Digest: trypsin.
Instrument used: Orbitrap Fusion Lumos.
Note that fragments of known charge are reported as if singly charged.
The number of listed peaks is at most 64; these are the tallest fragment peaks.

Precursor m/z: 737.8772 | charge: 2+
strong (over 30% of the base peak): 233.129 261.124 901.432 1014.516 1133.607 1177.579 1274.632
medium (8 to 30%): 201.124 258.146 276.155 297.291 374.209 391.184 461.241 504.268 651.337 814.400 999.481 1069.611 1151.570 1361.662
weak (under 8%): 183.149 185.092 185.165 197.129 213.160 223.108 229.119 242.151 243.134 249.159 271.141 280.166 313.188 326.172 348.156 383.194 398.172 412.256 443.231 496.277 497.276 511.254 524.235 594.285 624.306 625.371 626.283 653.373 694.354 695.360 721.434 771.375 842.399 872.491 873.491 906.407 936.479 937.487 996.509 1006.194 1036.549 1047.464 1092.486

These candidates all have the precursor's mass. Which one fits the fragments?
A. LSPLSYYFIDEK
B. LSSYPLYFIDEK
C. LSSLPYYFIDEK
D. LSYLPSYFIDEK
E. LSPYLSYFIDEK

E fits best.

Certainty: 0.99
Peak labels:
y2 +EK: 276.155
y3 +D: 391.184
y4 +I: 504.268
y5 +F: 651.337
y6 +Y: 814.400
y7 +S: 901.432
y8 +L: 1014.516
y9 +Y: 1177.579
y10 +P: 1274.632
y11 +S: 1361.662
b2 +LS: 201.124
b4 +PY: 461.241
y2-H2O: 258.146
y8-H2O: 996.509
b3-H2O: 280.166
b4-H2O: 443.231
SP internal: 185.092
ID internal: 229.119
PY-CO internal: 233.129
PY internal: 261.124
SPY internal: 348.156
PYL internal: 374.209
SYF internal: 398.172
LSYF internal: 511.254
PYLSY internal: 624.306
PYLSYF internal: 771.375